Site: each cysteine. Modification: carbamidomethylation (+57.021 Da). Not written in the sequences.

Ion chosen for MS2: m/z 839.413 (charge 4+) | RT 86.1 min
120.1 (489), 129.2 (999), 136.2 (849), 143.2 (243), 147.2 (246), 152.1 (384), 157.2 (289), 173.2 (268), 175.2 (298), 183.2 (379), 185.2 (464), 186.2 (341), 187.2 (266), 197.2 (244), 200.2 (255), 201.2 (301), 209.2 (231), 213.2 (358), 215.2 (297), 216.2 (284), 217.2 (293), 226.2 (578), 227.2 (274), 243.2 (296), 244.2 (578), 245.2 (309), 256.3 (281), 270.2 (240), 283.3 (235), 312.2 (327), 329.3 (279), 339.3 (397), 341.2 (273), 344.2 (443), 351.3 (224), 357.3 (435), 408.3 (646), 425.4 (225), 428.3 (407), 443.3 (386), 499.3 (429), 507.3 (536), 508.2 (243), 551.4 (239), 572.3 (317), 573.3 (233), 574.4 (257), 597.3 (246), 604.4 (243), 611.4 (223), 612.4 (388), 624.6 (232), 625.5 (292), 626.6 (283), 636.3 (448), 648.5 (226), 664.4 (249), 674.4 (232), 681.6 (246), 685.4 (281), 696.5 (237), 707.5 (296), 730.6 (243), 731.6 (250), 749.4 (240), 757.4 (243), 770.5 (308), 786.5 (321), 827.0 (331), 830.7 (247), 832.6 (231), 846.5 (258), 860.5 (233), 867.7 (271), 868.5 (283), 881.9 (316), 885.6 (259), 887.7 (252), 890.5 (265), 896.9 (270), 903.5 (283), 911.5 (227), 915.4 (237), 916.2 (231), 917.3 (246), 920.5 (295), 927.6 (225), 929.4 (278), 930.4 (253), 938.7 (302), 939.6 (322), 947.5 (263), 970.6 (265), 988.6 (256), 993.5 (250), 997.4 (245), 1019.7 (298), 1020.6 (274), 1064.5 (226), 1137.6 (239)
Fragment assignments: no assignments
What it could be: unidentified
Precursor neutral mass: 3353.623 Da

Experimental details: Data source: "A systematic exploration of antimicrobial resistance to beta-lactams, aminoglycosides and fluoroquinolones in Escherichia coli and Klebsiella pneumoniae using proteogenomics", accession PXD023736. The sample was prepared from Escherichia coli. Overnight Mueller-Hinton II broth cultures pelleted; lysis in deoxycholate buffer with heat and sonication, reduction, alkylation, acetone precipitation, trypsin digestion; nano-LC C18 90-min gradient, Orbitrap Fusion Lumos DDA, HCD with ion trap MS/MS. Experimental condition: material: cell pellet; medium: Mueller-Hinton II broth; time: overnight culture. The proteins underwent trypsin digestion. Spectra were recorded on Orbitrap Fusion Lumos using HCD fragmentation. Expect fragment mass errors of up to 0.5 m/z.